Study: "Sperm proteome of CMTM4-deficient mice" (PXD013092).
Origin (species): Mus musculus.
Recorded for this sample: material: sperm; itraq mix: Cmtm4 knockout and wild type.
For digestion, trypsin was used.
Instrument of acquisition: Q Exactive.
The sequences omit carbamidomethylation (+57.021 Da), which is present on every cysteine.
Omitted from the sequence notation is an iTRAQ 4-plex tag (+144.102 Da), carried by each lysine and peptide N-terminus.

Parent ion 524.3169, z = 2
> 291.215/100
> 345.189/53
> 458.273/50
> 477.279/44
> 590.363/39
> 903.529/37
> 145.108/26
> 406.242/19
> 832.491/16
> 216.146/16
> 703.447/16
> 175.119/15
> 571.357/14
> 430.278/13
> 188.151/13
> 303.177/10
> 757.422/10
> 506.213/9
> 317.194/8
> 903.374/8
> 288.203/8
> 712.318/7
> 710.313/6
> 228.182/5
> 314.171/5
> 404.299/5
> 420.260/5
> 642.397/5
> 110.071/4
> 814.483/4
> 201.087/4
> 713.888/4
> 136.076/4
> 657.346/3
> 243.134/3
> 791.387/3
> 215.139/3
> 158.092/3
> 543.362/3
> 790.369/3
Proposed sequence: AEIIADK
Probability: 99%
Calculated mass: 1046.6215 Da; Matched intensity: 75%; Cleavages seen: 6 of 6; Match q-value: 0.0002; Protein match: Heterogeneous nuclear ribonucleoprotein A0 (Hnrnpa0, Q9CX86); Location: 127-133; Protein's organism: Mus musculus; Order taken from the database: none
Labelled peaks:
mz,ion
145.108,intact tag
188.151,a1
215.139,internal EI-CO
216.146,b1
243.134,internal EI
291.215,y1
317.194,a2
345.189,b2
406.242,y2
430.278,a3
458.273,b3
477.279,y3
543.362,a4
571.357,b4
590.363,y4
642.397,b5
703.447,y5
757.422,b6
814.483,y6-H2O
832.491,y6